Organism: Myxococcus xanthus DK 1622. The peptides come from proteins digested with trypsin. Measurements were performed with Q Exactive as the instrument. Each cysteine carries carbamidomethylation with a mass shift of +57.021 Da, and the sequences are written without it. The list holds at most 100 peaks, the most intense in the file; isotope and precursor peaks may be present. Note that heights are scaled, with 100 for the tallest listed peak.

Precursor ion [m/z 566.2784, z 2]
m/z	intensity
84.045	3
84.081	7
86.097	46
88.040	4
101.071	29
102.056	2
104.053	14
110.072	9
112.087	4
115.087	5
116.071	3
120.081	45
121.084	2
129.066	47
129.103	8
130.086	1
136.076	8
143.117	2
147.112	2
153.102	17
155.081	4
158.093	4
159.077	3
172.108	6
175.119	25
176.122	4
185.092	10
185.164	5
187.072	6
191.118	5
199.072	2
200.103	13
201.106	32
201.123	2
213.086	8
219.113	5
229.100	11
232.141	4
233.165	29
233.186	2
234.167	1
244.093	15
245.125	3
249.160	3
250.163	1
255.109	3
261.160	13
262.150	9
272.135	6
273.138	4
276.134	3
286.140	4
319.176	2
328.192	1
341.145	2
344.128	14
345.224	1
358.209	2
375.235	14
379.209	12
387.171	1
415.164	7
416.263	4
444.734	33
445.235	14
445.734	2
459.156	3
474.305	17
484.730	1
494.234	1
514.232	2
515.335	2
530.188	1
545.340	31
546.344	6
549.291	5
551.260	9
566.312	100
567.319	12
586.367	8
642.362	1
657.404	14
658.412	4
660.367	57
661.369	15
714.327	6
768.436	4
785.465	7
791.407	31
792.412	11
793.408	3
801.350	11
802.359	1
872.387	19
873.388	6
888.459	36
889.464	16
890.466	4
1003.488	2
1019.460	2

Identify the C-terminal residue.
Residue: arginine (R).

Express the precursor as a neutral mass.
With 1.00728 as the proton mass, (m/z − 1.00728) × 2 = 1130.542 Da.

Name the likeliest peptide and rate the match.
GADPMDAVLSR, probability 0.99

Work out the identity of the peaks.
imm(L/I) = 86.10; imm(D) = 88.04; a2+ = 101.07; imm(M) = 104.05; imm(R-NH3) = 112.09; b2+ = 129.07; y1-NH3+ = 158.09; internal-AD-CO = 159.08; y1+ = 175.12; y1+ iso1 = 176.12; internal-DP-CO = 185.09; internal-AD = 187.07; internal-PM-CO = 201.11; internal-LS = 201.12; internal-DP = 213.09; internal-PM = 229.10; b3+ = 244.09; y2-NH3+ = 245.13; y2+ = 262.15; internal-DAV = 286.14; b4+ = 341.15; internal-DPM = 344.13; y3-NH3+ = 358.21; y3+ = 375.24; internal-ADPM = 415.16; y8++ = 444.73; y8++ iso1 = 445.24; y8++ iso2 = 445.73; internal-DPMD = 459.16; y4+ = 474.31; internal-PMDAV = 514.23; y5+ = 545.34; y5+ iso1 = 546.34; y6-H2O+ = 642.36; y6+ = 660.37; y6+ iso1 = 661.37; y7+ = 791.41; y7+ iso1 = 792.41; y8+ = 888.46; y8+ iso1 = 889.46; y8+ iso2 = 890.47; y9+ = 1003.49

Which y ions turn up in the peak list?
y1, y2, y3, y4, y5, y6, y7, y8 and y9.

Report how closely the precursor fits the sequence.
The calculated m/z is 566.2768, so the error is +2.9 ppm.

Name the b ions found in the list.
b2, b3 and b4.